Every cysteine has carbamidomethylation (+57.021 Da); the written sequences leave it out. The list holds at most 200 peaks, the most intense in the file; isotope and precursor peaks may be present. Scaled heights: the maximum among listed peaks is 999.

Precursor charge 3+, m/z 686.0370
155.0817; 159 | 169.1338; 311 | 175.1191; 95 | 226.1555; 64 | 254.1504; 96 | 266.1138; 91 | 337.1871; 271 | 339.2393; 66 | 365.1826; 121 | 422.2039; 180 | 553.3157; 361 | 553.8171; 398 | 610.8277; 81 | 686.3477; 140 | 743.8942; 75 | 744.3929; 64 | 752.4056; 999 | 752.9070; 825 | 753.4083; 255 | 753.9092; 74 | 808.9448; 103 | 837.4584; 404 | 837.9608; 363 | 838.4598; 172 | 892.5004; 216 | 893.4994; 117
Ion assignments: 175.1191 = y1 | 892.5004 = y10 | 553.3157 = y12^2+ | 610.8277 = y13^2+ | 752.4056 = y16^2+ | 808.9448 = y17^2+ | 837.4584 = y18^2+ | 743.8942 = y16-17^2+ | 266.1138 = b3-18 | 365.1826 = b4-18 | 422.2039 = b5-18 | 155.0817 = internal-GP | 254.1504 = internal-GPV | 553.8171 = y12^2+ 13C | 744.3929 = y16-17^2+ 13C | 752.9070 = y16^2+ 13C | 753.4083 = y16^2+ 13C2 | 753.9092 = y16^2+ 13C3 | 837.9608 = y18^2+ 13C | 838.4598 = y18^2+ 13C2 | 893.4994 = y10 13C
Leading candidate: EGPVGLP[+15.9949]GIDGRPGPIGPAGAR
ID confidence: 40%
Other contenders: another sequence or form (60%)

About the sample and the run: The material is from Homo sapiens. The protease here was trypsin. The instrument was Q Exactive.